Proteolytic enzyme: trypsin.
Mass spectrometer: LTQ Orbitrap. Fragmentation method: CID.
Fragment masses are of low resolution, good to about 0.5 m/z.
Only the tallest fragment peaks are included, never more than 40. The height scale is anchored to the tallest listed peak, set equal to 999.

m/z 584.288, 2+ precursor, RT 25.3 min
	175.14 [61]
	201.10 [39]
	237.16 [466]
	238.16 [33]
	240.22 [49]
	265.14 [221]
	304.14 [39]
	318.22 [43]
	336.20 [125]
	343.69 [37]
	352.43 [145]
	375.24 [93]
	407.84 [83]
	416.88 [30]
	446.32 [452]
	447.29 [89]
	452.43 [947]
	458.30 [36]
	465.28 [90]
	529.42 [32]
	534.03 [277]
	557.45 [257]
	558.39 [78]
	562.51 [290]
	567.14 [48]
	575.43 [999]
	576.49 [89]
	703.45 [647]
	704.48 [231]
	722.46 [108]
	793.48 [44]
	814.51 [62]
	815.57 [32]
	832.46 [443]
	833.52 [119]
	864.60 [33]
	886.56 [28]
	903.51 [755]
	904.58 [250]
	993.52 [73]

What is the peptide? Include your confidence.
TYAEKEAAER, probability 0.99

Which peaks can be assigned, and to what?
175.14 y1; 237.16 a2; 265.14 b2; 304.14 y2; 318.22 b3-H2O; 336.20 b3; 352.43 y6 2+; 375.24 y3; 407.84 y7-H2O 2+; 416.88 y7 2+; 446.32 y4; 452.43 y8 2+; 465.28 b4; 534.03 y9 2+; 703.45 y6; 704.48 y6 isotope; 722.46 b6; 793.48 b7; 814.51 y7-H2O; 815.57 y7-H2O isotope; 832.46 y7; 833.52 y7 isotope; 864.60 b8; 886.56 y8-NH3; 903.51 y8; 904.58 y8 isotope; 993.52 b9

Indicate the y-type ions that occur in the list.
y1, y2, y3, y4, y6, y7, y8 and y9.

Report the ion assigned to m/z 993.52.
The m/z 993.52 peak is b9, meaning the first 9 residues (TYAEKEAAE), charge 1+.

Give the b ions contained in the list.
b2, b3, b4, b6, b7, b8 and b9.

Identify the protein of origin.
BON domain-containing protein (E0H31_09495, A0A8G2J230, Rhizobium leguminosarum), residues 42 to 51.